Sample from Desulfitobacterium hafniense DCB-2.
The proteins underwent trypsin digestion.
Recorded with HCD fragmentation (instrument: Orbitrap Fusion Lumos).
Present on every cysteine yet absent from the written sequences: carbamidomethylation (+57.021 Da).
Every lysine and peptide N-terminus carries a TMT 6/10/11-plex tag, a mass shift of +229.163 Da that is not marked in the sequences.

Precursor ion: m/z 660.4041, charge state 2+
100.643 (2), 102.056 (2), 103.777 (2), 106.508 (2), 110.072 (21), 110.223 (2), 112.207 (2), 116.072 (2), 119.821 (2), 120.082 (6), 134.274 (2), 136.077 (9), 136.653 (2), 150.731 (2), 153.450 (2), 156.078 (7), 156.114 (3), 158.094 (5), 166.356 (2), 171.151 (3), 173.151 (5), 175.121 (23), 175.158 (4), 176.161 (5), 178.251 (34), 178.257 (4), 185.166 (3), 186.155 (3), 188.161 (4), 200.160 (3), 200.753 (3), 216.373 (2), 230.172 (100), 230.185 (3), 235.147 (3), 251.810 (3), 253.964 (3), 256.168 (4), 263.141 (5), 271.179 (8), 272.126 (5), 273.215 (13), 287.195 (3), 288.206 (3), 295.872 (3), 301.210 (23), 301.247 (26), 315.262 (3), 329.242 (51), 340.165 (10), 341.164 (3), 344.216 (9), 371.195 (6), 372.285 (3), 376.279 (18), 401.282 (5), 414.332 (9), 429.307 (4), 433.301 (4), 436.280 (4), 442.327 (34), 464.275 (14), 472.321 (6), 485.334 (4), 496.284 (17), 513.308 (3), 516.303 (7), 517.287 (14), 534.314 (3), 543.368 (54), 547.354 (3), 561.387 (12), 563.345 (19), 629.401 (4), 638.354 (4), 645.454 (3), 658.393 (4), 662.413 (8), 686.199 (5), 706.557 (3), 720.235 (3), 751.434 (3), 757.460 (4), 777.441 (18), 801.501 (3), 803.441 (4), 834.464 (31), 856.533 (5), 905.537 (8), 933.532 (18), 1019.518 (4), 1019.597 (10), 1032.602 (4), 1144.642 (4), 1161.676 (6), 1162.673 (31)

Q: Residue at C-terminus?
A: The residue is arginine (R).

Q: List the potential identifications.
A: AYVVDGVVIR (probable, 90%); alternatively AYVVDGVVLR (unlikely, 5%)

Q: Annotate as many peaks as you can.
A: 136.077 [Imm-Y] | 158.094 [y1-NH3+] | 175.121 [y1+] | 230.172 [tag ion] | 256.168 [int GVV] | 271.179 [y2-NH3+] | 272.126 [int VDG] | 273.215 [a1+] | 288.206 [y2+] | 301.210 [b1+] | 371.195 [int VVDG] | 436.280 [a2+] | 464.275 [b2+] | 543.368 [y5+] | 563.345 [b3+] | 658.393 [y6+] | 662.413 [b4+] | 757.460 [y7+] | 777.441 [b5+] | 834.464 [b6+] | 856.533 [y8+] | 905.537 [a7+] | 933.532 [b7+] | 1019.597 [y9+] | 1032.602 [b8+]

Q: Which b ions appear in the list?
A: b1, b2, b3, b4, b5, b6, b7 and b8.